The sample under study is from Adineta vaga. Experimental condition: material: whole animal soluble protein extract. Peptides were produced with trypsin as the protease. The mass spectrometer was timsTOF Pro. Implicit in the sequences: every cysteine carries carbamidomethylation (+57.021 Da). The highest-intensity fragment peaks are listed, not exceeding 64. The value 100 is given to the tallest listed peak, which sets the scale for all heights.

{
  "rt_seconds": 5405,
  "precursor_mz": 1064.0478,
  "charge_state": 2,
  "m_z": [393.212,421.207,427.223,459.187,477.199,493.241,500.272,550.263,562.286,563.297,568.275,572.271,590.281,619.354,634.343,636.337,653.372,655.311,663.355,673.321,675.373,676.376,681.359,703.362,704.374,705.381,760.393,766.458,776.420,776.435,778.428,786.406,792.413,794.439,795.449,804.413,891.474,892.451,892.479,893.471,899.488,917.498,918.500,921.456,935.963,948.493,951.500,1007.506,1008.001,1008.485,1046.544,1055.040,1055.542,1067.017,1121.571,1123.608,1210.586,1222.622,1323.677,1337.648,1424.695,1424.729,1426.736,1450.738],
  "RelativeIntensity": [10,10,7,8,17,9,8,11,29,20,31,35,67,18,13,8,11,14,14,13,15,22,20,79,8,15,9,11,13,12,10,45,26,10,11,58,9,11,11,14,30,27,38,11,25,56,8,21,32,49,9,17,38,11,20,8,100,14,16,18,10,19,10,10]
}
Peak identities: y5 at 619.354; y6 +G at 676.376; y8 +TN at 891.474; y9 +G at 948.493; y11 +FN[Deamidated] at 1210.586; y12 +L at 1323.677; y13 +T at 1424.729; y18++ at 1007.506; b4 at 427.223; b5 +Y at 590.281; b6 +L at 703.362; b7 +T at 804.413; b8 +L at 917.498; b12 at 1337.648; y14-H2O++ at 760.393; b5-H2O at 572.271; b7-H2O at 786.406; b8-H2O at 899.488; b9-H2O at 1046.544; a5 at 562.286; a6 at 675.373; a7 at 776.420; precursor-H2O++ at 1055.040; precursor-NH3++ at 1055.542; internal-PESY at 477.199; y18++ isotope at 1008.001
Peptide call: LPESYLTLFN[Deamidated]GTNGPFTVR (prob. 0.98)
Mass error: +5.9 ppm; Bonds covered: 11 of 18; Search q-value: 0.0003